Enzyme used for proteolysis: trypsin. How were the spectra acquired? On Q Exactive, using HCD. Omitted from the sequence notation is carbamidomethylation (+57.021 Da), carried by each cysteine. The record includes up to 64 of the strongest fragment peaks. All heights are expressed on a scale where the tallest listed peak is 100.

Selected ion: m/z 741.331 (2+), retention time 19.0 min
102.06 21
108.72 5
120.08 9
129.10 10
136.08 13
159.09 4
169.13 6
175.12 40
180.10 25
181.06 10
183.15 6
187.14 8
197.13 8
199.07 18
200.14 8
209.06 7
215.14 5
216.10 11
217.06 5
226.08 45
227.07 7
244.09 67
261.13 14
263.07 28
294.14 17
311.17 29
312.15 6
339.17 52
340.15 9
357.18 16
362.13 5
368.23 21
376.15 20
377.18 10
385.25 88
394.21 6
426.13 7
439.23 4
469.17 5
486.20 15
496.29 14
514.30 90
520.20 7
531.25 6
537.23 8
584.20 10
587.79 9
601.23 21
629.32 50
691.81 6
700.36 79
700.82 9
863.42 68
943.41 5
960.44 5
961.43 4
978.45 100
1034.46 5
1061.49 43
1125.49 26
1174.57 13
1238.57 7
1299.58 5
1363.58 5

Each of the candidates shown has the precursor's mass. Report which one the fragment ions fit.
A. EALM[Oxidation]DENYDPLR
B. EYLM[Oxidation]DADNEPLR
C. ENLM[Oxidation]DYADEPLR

C, peptide ENLM[Oxidation]DYADEPLR. Matches among the b and y ions: 2 for A, 3 for B and 11 for C.

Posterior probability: 0.99
Interpreted peaks:
102.06  a1
136.08  imm. Y
175.12  y1
216.10  a2
226.08  b2-H2O
227.07  b2-NH3
244.09  b2
261.13  int. LM[Oxidation]
263.07  int. M[Oxidation]D
339.17  b3-H2O
340.15  b3-NH3
357.18  b3
368.23  y3-NH3
376.15  int. LM[Oxidation]D
385.25  y3
426.13  int. M[Oxidation]DY
486.20  b4-H2O
496.29  y4-H2O
514.30  y4
601.23  b5-H2O
629.32  y5
700.36  y6
863.42  y7
960.44  y8-H2O
961.43  y8-NH3
978.45  y8
1061.49  y9-CH4SO
1125.49  y9
1174.57  y10-CH4SO
1238.57  y10